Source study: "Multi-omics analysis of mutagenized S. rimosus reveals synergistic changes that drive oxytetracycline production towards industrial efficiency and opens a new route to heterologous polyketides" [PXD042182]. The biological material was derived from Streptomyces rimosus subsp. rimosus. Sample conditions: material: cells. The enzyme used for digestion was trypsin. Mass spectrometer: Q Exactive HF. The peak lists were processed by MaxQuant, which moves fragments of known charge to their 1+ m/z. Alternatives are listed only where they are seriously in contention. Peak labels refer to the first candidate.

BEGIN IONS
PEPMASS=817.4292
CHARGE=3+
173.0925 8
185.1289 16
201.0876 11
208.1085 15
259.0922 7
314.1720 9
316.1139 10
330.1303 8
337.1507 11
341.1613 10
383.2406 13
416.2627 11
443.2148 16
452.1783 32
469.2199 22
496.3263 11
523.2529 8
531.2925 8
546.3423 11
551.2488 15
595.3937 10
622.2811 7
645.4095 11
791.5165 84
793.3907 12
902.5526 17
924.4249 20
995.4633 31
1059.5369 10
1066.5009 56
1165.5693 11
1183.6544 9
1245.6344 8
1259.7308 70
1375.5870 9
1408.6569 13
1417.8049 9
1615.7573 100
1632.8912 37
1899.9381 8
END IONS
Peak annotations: 383.2406 = y3 +HVK; 496.3263 = y4 +L; 595.3937 = y5 +V; 791.5165 = y7 +PV; 1259.7308 = y11; 1417.8049 = y13 +GT; 185.1289 = b2 +LA; 314.1720 = b3 +E; 443.2148 = b4 +E; 902.5526 = y8-NH3; 330.1303 = internal-AEE; 341.1613 = internal-PGW; 469.2199 = internal-PGWQ; 546.3423 = internal-PVVLH; 645.4095 = internal-PVVLHV
First choice: LAEEINAEYGTPGWQPVVLHVK
Reliability: good
Next best: none in contention
Monoisotopic mass: 2449.2642 Da; Intensity explained: 41%; Backbone bonds with an ion: 9 of 21; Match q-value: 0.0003; From protein: Trehalose-phosphate synthase (otsA, A0ABY3Z2D3); Protein positions: 352-373; Protein's organism: Streptomyces rimosus; Neutral mass: 2449.266 Da; Residues whose order the peaks leave open: L1-A2, I5-Y9, G10-T11, P12-Q15, P16-V17, H20-K22